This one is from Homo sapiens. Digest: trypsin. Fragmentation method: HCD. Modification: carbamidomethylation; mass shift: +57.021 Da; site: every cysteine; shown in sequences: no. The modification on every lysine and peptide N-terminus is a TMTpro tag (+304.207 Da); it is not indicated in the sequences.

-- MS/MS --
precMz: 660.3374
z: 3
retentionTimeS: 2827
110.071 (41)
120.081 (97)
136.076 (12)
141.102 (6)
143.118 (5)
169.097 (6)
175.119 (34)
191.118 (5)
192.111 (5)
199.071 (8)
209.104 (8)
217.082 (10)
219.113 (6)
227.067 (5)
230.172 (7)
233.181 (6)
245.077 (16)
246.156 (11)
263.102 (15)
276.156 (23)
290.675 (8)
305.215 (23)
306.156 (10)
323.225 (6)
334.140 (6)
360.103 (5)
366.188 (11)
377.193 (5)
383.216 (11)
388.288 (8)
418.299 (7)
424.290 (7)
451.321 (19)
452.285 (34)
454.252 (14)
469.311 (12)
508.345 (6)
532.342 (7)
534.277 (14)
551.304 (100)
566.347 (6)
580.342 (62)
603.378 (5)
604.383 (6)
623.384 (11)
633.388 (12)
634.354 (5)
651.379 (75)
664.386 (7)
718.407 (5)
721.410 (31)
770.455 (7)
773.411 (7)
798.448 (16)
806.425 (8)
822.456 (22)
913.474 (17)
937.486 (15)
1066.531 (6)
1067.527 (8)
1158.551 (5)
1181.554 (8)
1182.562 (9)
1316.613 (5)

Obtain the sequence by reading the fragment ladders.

For precursor m/z 660.3374 and charge 3+: neutral mass 1977.990 Da.

Here is the y series, read from the C-terminus and starting from water plus a proton (19.018):
y1 175.119: +156.101 = R
y2 246.156: +71.037 = A
y3 383.216: +137.060 = H
y4 454.252: +71.036 = A
y5 551.304: +97.052 = P
y6 664.386: +113.082 = L/I
y7 721.410: +57.024 = G
y8 822.456: +101.046 = T
y9 937.486: +115.030 = D
y10 1066.531: +129.045 = E
y11 1181.554: +115.023 = D
MH+ exceeds the last y ion by 797.44, corresponding to a gap of unknown composition

The b ladder begins at 1.007 (a proton) and is read from the N-terminus:
b1 452.285: +451.278 = F with the terminal +304.21
b2 580.342: +128.057 = Q
b3 651.379: +71.037 = A
b4 798.448: +147.069 = F
b5 913.474: +115.026 = D

The matching peptide is FQAFDEDTGLPAHAR; 1977.987 Da is its calculated mass. The ladders do not distinguish L from I.

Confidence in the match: high
Peak assignments: 110.071: H immonium, 120.081: F immonium, 141.102: internal PA-CO, 169.097: internal PA, 175.119: y1, 191.118: internal AF-CO, 192.111: y3^2, 199.071: internal DT-H2O, 209.104: internal AH, 217.082: internal DT, 219.113: internal AF, 227.067: internal DE-H2O, 245.077: internal DE, 246.156: y2, 263.102: internal FD, 276.156: y5^2, 305.215: intact tag, 306.156: internal PAH, 334.140: internal AFD, 360.103: internal DED, 366.188: y3-NH3, 377.193: internal PAHA, 383.216: y3, 424.290: a1, 452.285: b1, 454.252: y4, 534.277: y5-NH3, 551.304: y5, 580.342: b2, 623.384: a3, 634.354: b3-NH3, 651.379: b3, 664.386: y6, 721.410: y7, 770.455: a4, 798.448: b4, 822.456: y8, 913.474: b5, 937.486: y9, 1066.531: y10, 1067.527: y10 iso1, 1181.554: y11, 1182.562: y11 iso1